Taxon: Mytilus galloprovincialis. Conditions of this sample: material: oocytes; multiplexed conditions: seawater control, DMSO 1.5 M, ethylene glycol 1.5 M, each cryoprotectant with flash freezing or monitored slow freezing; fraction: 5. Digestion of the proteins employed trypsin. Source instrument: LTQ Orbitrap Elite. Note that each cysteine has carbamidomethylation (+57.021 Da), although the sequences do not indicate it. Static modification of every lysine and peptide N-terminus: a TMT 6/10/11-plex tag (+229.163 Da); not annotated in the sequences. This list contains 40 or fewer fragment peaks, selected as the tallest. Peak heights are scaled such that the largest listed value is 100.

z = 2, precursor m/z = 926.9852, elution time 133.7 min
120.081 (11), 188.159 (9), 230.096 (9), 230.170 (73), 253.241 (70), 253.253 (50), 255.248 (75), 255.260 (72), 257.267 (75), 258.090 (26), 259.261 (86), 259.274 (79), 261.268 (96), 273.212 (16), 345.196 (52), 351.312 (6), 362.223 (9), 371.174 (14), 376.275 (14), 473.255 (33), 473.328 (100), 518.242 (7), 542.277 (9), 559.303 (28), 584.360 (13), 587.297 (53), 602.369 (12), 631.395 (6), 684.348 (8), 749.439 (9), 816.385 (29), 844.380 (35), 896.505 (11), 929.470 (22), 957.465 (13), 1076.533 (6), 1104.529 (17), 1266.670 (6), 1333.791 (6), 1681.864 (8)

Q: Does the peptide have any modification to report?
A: No, there is none to report.

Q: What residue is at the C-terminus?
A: It is lysine (K).

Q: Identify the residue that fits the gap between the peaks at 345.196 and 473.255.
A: Between the peaks lies a gap of 128.059, matching glutamine (Q), for which the residue mass is 128.059.

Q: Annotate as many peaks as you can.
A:
376.275 → y1
473.328 → y2
602.369 → y3
749.439 → y4
896.505 → y5
1266.670 → y8
345.196 → b1
473.255 → b2
587.297 → b3
684.348 → b4
844.380 → b5
957.465 → b6
1104.529 → b7
584.360 → y3-H2O
559.303 → a3
816.385 → a5
929.470 → a6
1076.533 → a7
371.174 → PCI internal
518.242 → PCIF internal
120.081 → immonium F
230.170 → tag ion

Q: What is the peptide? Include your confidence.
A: DQNPCIFFEPK, secure, 99%

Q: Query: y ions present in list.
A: y1, y2, y3, y4, y5 and y8.